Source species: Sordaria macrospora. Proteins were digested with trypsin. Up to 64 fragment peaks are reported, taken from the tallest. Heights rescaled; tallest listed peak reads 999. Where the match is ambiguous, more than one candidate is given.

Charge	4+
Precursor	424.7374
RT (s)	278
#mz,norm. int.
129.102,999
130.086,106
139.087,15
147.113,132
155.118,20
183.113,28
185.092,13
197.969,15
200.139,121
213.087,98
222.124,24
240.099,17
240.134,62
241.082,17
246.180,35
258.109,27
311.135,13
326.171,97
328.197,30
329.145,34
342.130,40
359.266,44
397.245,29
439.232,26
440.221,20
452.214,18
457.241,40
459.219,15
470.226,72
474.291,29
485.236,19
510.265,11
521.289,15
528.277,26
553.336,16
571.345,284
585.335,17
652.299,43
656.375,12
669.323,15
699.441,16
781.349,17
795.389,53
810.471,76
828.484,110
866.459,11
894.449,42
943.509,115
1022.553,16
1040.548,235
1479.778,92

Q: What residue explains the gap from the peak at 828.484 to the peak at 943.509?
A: They sit 115.025 apart, and that matches asparagine (N) with deamidation (residue mass 115.027).

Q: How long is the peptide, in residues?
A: 15 amino acid residues.

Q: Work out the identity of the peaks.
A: {"y1": 147.11, "y2": 246.18, "y3": 359.27, "y4": 474.29, "y5": 571.35, "y6": 699.44, "y7": 828.48, "y8": 943.51, "y9": 1040.55, "b2": 200.14, "b3": 328.20, "b4": 457.24, "b5": 528.28, "b6": 656.38, "y1-H2O": 129.10, "y1-NH3": 130.09, "y5-H2O": 553.34, "y7-H2O": 810.47, "y9-H2O": 1022.55, "y13-NH3": 1479.78, "b2-NH3": 183.11, "b4-H2O": 439.23, "b4-NH3": 440.22, "b5-H2O": 510.27, "internal PN(deam)-CO": 185.09, "internal PN(deam)": 213.09, "internal QE-H2O": 240.10, "internal QE": 258.11, "internal QEA-H2O": 311.14, "internal PDL": 326.17, "internal QEA": 329.15, "internal PN(deam)E": 342.13, "internal KPN(deam)E": 470.23}

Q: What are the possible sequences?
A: AKQEAKPN(deam)EKPDLVK - high, 99%

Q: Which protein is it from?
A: 40S ribosomal protein S15 (SMACR_00248, A0A8S9A7A4), residues 70 to 84.